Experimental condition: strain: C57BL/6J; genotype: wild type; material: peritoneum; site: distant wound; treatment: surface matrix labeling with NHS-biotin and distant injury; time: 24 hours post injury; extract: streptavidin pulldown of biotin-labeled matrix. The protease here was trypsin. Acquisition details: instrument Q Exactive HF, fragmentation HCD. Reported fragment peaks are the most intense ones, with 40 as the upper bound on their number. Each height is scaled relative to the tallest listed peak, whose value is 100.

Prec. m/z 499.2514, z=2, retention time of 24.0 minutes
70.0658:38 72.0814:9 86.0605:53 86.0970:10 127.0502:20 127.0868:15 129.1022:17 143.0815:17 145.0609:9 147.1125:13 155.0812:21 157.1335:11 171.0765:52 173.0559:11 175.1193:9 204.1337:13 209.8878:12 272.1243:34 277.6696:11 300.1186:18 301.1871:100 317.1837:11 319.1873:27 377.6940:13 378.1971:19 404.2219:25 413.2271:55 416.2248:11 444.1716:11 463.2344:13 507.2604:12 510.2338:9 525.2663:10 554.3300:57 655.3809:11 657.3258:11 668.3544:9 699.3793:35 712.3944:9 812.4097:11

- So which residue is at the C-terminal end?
  Lysine, i.e. K.

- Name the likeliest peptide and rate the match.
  {"GDP[Oxidation]GTPGVPGK": "probable, 90%"}

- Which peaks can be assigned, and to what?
  301.1871  y3
554.3300  y6
413.2271  y9(2+)
171.0765  int. P[Oxidation]G
70.0658  P immonium
272.1243  int. P[Oxidation]GT
319.1873  y7-H2O(2+)
404.2219  y9-H2O(2+)
155.0812  int. PG
129.1022  y1-H2O
143.0815  int. P[Oxidation]G-CO
127.0868  int. PG-CO
147.1125  y1
204.1337  y2
277.6696  y6(2+)
444.1716  b5
655.3809  y7
173.0559  b2
525.2663  int. P[Oxidation]GTPGV
712.3944  y8
72.0814  V immonium
145.0609  a2

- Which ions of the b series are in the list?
  b2 and b5.

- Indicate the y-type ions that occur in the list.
  y1, y2, y3, y6, y7, y8 and y9.

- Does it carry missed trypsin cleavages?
  Zero missed sites.